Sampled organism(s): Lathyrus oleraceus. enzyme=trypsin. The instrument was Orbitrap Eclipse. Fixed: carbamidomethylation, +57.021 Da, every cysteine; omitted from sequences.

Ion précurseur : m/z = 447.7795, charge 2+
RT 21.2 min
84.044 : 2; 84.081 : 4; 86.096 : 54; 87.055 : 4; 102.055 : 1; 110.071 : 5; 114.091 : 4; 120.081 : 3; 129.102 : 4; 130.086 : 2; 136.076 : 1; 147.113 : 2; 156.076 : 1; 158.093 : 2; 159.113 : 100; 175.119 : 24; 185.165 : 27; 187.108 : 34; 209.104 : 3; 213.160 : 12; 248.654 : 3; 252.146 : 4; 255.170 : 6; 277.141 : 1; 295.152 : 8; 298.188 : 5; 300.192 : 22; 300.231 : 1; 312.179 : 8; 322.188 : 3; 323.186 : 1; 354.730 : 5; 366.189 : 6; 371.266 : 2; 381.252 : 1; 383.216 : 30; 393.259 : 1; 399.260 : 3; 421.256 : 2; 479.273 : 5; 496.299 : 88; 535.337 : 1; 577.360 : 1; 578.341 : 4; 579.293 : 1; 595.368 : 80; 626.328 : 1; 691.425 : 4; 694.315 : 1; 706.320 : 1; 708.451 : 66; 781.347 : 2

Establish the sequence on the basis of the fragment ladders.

Precursor neutral mass is 893.544 Da (m/z 447.7795, charge state 2+).

y ladder, starting at 19.018 for water plus a proton, read from the C-terminus:
y1 175.119: +156.101 = R
y2 312.179: +137.060 = H
y3 383.216: +71.037 = A
y4 496.299: +113.083 = L/I
y5 595.368: +99.069 = V
y6 708.451: +113.083 = L/I
End of the y ladder to MH+: 186.10 = possibly S + V

b series | from N-terminus | start H+ (1.007):
b2 187.108: +186.101 = possibly S + V
b3 300.192: +113.084 = L/I
b4 399.260: +99.068 = V

The steps fix <gap 186.101>LVLAHR, where a mass stands for residues that they leave open. L = Leu or Ile.

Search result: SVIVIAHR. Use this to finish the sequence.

SV weighs 186.100, for the gap of 186.101.
Peptide mass: 893.545 Da (calculated).

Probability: 0.99
Peak identities: immonium L/I (86.096), immonium H (110.071), y1-NH3 (158.093), a2 (159.113), y1 (175.119), internal VI-CO (185.165), b2 (187.108), internal AH (209.104), internal VI (213.160), y4++ (248.654), y2-NH3 (295.152), y5++ (298.188), b3 (300.192), y2 (312.179), internal IAH (322.188), y6++ (354.730), y3-NH3 (366.189), a4 (371.266), b4-H2O (381.252), y3 (383.216), b4 (399.260), internal VIAH (421.256), y4-NH3 (479.273), y4 (496.299), y5-NH3 (578.341), y5 (595.368), y6-NH3 (691.425), y6 (708.451)